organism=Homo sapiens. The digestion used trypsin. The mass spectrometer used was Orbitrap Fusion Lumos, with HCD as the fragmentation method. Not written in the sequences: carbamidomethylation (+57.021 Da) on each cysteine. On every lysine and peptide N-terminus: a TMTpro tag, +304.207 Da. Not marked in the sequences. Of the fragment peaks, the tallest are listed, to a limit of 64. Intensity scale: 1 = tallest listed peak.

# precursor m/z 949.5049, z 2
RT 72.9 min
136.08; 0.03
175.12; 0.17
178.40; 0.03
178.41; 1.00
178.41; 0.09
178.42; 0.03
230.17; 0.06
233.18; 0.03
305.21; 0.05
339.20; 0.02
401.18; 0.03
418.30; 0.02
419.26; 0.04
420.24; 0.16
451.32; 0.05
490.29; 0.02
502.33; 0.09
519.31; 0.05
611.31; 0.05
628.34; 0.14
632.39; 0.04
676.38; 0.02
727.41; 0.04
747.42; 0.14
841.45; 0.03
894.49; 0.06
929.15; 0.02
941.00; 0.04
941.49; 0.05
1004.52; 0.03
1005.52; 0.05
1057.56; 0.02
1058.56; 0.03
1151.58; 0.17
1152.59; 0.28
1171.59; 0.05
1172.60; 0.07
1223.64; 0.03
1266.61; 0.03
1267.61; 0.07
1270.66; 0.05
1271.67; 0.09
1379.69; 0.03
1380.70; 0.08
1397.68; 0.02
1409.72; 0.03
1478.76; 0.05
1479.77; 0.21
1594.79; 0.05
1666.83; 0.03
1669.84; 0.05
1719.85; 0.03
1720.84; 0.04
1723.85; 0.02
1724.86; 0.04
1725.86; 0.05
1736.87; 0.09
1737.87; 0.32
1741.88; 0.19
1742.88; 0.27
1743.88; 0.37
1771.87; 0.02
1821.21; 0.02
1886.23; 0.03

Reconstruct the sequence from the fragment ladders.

With m/z 949.5049 and charge 2+, the precursor has a neutral mass of 1896.995 Da.

With water plus a proton (19.018) as the starting point, the y ladder from the C-terminus reads:
y1 175.12: +156.10 = R
y 628.34: +453.22 = a gap of unknown composition
y 727.41: +99.07 = V
y 841.45: +114.04 = N
y 1004.52: +163.07 = Y
y 1151.58: +147.06 = F
y 1266.61: +115.03 = D
y 1379.69: +113.08 = L/I
y 1478.76: +99.07 = V
MH+ - last y ion: 419.24 = D with the terminal +304.21

We read the b series from the N-terminus, starting from a proton (1.007):
b1 420.24: +419.23 = D with the terminal +304.21
b2 519.31: +99.07 = V
b3 632.39: +113.08 = L/I
b4 747.42: +115.03 = D
b5 894.49: +147.07 = F
b6 1057.56: +163.07 = Y
b7 1171.59: +114.03 = N
b8 1270.66: +99.07 = V

From these steps alone: DVLDFYNV[453.22 Da]R. L = Leu or Ile.

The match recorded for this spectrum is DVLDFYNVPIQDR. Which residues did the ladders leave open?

- PIQD: calculated 453.222, observed 453.22
Whole peptide: calculated 1896.991 Da, measured 1896.995.

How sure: 0.99
Assigned peaks: y1 (175.12), y9 (1151.58), b1 (420.24), b4 (747.42), y5 (628.34), b7 iso1 (1172.60), b5 (894.49), b8 (1270.66), y12 (1478.76), b2 (519.31), b7 (1171.59), tag ion (305.21), y5-NH3 (611.31), y6 (727.41), b3 (632.39), Imm-Y (136.08), y8 (1004.52), y11 (1379.69), y3-NH3 (401.18), y7 (841.45), y10 (1266.61), int PIQ (339.20), b6 (1057.56)